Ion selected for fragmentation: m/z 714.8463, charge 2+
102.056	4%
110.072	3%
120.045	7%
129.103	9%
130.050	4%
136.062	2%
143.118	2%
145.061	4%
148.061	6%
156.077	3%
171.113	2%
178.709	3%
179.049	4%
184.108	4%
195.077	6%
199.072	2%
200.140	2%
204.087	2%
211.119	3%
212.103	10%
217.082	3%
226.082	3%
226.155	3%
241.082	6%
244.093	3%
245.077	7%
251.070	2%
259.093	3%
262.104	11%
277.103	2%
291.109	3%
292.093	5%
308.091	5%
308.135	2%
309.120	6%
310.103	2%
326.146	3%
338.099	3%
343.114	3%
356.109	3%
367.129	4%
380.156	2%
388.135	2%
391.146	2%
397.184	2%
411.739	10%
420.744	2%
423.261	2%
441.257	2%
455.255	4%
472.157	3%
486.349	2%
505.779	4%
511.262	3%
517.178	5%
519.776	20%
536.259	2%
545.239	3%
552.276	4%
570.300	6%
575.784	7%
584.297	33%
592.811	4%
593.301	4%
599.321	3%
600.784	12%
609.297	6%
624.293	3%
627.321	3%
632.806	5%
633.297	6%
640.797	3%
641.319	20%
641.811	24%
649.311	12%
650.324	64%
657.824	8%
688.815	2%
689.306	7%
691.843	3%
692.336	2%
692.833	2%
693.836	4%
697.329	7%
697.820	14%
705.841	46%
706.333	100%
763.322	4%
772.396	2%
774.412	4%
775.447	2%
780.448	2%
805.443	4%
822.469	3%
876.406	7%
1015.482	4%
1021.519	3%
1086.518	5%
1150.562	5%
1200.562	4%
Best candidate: NPNARLRSEENE
How sure: near certain
Chemical formula: C56H93N21O23; Monoisotopic mass: 1427.6753 Da; Precursor mass error: +1.9 ppm; Intensity explained: 60%; Bonds covered: 11 of 11; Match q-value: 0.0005; Protein match: Large ribosomal subunit protein eL32 (Rpl32, P62911); Taxon: Mus musculus; Measured neutral mass: 1427.678 Da; Stretches of unproven order: none
What each peak is: 102.056 -> imm(E), 130.050 -> y(1)-H2O, 148.061 -> y(1), 184.108 -> a(2), 195.077 -> b(2)-NH3, 199.072 -> internal-SE-H2O, 212.103 -> b(2), 217.082 -> internal-SE, 241.082 -> internal-EE-H2O, 244.093 -> y(2)-H2O, 245.077 -> y(2)-NH3, 259.093 -> internal-EE, 262.104 -> y(2), 308.135 -> b(3)-H2O, 309.120 -> b(3)-NH3, 326.146 -> b(3), 380.156 -> b(4)-NH3, 391.146 -> y(3), 397.184 -> b(4), 411.739 -> b(7)++, 455.255 -> b(8)++, 511.262 -> b(9)-NH3++, 519.776 -> b(9)++, 536.259 -> b(5)-NH3, 552.276 -> y(9)++, 575.784 -> b(10)-NH3++, 584.297 -> b(10)++, 600.784 -> y(10)-NH3++, 609.297 -> y(10)++, 632.806 -> b(11)-NH3++, 641.319 -> b(11)++, 649.311 -> y(11)-NH3++, 657.824 -> y(11)++, 705.841 -> precursor-H2O++, 706.333 -> precursor-NH3++, 763.322 -> y(6), 805.443 -> b(7)-NH3, 822.469 -> b(7), 876.406 -> y(7), 1015.482 -> y(8)-NH3, 1021.519 -> b(9)-NH3, 1086.518 -> y(9)-NH3, 1150.562 -> b(10)-NH3, 1200.562 -> y(10)-NH3

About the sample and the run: Sample: Mus musculus. No protease was added before measurement. Note that fragmentation was by HCD.